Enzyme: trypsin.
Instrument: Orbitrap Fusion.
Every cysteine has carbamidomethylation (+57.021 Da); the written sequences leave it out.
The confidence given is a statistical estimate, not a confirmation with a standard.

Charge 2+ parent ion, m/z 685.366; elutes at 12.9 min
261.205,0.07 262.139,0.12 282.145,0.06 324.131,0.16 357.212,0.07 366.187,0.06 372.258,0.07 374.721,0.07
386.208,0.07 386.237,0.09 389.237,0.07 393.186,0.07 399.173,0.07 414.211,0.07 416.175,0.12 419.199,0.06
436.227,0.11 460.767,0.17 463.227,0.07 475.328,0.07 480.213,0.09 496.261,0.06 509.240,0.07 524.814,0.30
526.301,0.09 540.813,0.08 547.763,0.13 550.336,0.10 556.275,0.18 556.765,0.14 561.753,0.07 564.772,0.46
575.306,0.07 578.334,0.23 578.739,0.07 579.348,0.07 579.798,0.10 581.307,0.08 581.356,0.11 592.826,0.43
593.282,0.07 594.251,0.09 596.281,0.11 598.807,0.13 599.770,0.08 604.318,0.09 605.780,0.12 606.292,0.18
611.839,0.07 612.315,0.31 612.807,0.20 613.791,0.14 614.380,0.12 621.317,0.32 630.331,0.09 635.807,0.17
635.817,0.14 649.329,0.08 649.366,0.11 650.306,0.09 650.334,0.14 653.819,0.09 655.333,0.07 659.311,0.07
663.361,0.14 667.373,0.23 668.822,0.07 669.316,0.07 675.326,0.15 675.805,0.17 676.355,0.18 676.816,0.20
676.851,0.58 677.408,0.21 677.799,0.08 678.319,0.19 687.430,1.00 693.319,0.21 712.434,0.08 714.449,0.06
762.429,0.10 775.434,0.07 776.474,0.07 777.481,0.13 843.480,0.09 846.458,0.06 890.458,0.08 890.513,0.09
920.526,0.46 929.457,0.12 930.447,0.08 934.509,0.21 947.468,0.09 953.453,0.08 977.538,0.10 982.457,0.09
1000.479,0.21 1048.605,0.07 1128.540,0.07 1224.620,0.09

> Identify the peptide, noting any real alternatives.
KLGAAHVVNSMDK, firm

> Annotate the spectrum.
262.139 is y2, 393.186 is y3, 480.213 is y4, 594.251 is y5, 693.319 is y6, 929.457 is y8, 1000.479 is y9, 1128.540 is y11, 564.772 is y11++, 621.317 is y12++, 578.334 is b6, 677.408 is b7, 776.474 is b8, 890.513 is b9, 977.538 is b10, 612.315 is b12++, 675.326 is y6-H2O, 982.457 is y9-H2O, 1224.620 is y12-NH3, 612.807 is y12-NH3++, 676.355 is p-H2O++, 676.851 is p-NH3++

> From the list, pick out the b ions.
b6, b7, b8, b9, b10 and b12.

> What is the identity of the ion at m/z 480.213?
What appears at m/z 480.213 is y4, namely the last 4 residues (SMDK), charge 1+.